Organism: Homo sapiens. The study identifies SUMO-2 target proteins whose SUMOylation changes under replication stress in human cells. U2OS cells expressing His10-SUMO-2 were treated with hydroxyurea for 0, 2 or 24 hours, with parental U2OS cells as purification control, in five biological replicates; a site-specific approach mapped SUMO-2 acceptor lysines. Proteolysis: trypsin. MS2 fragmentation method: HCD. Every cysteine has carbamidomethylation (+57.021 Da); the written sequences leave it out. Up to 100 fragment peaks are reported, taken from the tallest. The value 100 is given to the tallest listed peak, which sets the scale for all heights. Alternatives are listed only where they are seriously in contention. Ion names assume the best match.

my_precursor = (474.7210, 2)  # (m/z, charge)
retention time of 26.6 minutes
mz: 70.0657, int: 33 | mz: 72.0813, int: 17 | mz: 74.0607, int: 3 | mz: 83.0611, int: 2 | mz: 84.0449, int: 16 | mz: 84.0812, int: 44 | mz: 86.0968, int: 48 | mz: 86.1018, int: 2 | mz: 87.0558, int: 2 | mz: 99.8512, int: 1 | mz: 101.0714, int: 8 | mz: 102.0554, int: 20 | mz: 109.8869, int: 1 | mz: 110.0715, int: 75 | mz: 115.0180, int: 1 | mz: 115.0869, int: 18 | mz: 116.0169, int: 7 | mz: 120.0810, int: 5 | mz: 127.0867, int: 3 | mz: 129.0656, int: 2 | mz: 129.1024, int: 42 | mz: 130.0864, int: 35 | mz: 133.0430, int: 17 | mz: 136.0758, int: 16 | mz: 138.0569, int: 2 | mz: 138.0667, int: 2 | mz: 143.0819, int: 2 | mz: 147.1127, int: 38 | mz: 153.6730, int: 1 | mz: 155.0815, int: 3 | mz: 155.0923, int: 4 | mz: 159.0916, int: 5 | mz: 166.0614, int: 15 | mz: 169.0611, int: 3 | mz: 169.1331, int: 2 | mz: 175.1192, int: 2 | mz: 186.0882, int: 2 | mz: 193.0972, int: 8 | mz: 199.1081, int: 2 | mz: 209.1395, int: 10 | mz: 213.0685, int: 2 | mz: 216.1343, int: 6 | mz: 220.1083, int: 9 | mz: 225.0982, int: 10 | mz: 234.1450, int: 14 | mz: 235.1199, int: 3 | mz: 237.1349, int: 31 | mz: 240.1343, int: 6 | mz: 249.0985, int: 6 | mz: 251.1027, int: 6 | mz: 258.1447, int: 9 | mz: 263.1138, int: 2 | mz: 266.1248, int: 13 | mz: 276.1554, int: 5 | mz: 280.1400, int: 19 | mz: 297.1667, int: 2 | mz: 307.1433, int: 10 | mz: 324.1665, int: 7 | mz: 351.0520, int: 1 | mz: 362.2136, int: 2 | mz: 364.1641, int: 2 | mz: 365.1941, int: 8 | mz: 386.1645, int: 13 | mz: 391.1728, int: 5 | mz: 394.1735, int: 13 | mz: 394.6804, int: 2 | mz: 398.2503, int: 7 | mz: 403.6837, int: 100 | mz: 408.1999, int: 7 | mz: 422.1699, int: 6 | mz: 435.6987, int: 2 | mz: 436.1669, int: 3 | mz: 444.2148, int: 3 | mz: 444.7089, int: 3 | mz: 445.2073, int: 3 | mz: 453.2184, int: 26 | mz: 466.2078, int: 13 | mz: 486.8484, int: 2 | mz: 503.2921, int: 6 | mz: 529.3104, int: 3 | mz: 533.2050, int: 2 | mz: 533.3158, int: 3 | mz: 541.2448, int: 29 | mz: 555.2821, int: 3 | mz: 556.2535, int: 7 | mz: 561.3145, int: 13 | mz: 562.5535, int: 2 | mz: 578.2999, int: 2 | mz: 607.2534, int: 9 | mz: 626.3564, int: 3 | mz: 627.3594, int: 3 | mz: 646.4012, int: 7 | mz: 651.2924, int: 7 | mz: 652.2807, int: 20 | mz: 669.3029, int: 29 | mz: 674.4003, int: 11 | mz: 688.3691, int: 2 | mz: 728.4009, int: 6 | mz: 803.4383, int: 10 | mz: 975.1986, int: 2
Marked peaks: 72.0813 = imm(V), 84.0449 = imm(Q-NH3), 84.0812 = imm(K-NH3), 101.0714 = imm(Q), 110.0715 = imm(H), 115.0869 = a1, 120.0810 = imm(F), 129.1024 = y1-H2O, 130.0864 = y1-NH3, 133.0430 = imm(C(cam)), 143.0819 = b1, 147.1127 = y1, 216.1343 = y2-H2O, 234.1450 = y2, 266.1248 = int HQ, 280.1400 = b2, 391.1728 = b3-NH3, 394.1735 = y3, 394.6804 = y6-H2O 2+, 403.6837 = y6 2+, 408.1999 = b3, 436.1669 = int QFC, 466.2078 = precursor-NH3 2+, 541.2448 = y4, 651.2924 = y5-H2O, 652.2807 = y5-NH3, 669.3029 = y5
Shortlist: {"(carb)-VHQFCSK": 0.99}
Mods: carbamylation on the N-terminus
Elemental formula: C40H61N13O12S
Calculated mass: 947.4283 Da
Error: -0.9 ppm
Bonds covered: 6 of 6
Protein: Zinc finger MYM-type protein 2 (ZMYM2, Q9UBW7)
Residues: 659-665
Organism: Homo sapiens